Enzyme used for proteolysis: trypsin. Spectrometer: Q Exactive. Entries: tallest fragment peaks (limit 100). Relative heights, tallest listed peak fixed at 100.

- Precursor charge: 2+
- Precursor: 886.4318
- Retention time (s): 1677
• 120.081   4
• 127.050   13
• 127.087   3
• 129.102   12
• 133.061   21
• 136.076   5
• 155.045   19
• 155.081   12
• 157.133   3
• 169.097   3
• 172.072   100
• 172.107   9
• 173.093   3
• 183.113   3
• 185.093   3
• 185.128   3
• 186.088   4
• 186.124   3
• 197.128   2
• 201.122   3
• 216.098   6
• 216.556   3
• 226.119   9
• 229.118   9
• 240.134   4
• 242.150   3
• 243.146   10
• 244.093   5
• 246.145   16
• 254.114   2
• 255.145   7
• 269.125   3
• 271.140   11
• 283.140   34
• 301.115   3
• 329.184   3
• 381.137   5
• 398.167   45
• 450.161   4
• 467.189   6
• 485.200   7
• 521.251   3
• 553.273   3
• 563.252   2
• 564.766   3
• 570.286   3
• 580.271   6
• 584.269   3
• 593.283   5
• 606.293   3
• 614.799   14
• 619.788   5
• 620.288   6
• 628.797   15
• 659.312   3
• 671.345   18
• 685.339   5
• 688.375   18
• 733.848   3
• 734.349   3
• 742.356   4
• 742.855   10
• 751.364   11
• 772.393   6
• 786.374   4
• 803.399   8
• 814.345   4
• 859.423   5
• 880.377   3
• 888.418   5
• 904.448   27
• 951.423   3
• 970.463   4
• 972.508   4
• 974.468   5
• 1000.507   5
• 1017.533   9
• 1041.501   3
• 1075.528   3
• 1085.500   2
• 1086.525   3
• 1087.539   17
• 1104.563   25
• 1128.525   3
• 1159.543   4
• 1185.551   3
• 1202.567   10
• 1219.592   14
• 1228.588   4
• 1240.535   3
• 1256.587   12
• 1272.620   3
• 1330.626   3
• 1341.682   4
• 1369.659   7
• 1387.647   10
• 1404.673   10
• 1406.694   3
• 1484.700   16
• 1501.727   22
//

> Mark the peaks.
133.061 [y1 +N], 246.145 [y2 +L], 688.375 [y7], 803.399 [y8 +D], 904.448 [y9 +T], 1017.533 [y10 +L], 1104.563 [y11 +S], 1219.592 [y12 +D], 1404.673 [y14 +GQ], 1501.727 [y15 +P], 751.364 [y15++], 172.072 [b2 +GN], 271.140 [b3 +V], 553.273 [b6 +PGQ], 229.118 [y2-NH3], 671.345 [y7-NH3], 786.374 [y8-NH3], 1000.507 [y10-NH3], 1087.539 [y11-NH3], 1202.567 [y12-NH3], 1330.626 [y13-NH3], 1387.647 [y14-NH3], 1484.700 [y15-NH3], 742.356 [y15-H2O++], 742.855 [y15-NH3++], 155.045 [b2-NH3], 254.114 [b3-NH3], 243.146 [a3], 127.087 [int PG-CO], 155.081 [int PG], 157.133 [int AL-CO], 183.113 [int SL-H2O], 185.128 [int AL], 186.088 [int GQ], 197.128 [int VP], 201.122 [int SL], 216.098 [int ASG], 242.150 [int GAL], 244.093 [int QD], 283.140 [int PGQ], 301.115 [int GQD], 329.184 [int SGAL], 398.167 [int PGQD], 485.200 [int PGQDS]

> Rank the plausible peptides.
  GNVPGQDSLTDRASGALN [99%]

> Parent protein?
Ras-related protein RSR1 (CC77DRAFT_1032527, A0A177DJC7, Alternaria alternata), residues 226 to 243; it is shared, with other genes numbering 1.

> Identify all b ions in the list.
b2, b3 and b6.

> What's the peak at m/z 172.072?
At m/z 172.072 the ion is b2, which denotes the first 2 residues (GN), charge 1+.

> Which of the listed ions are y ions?
y1, y2, y7, y8, y9, y10, y11, y12, y14 and y15.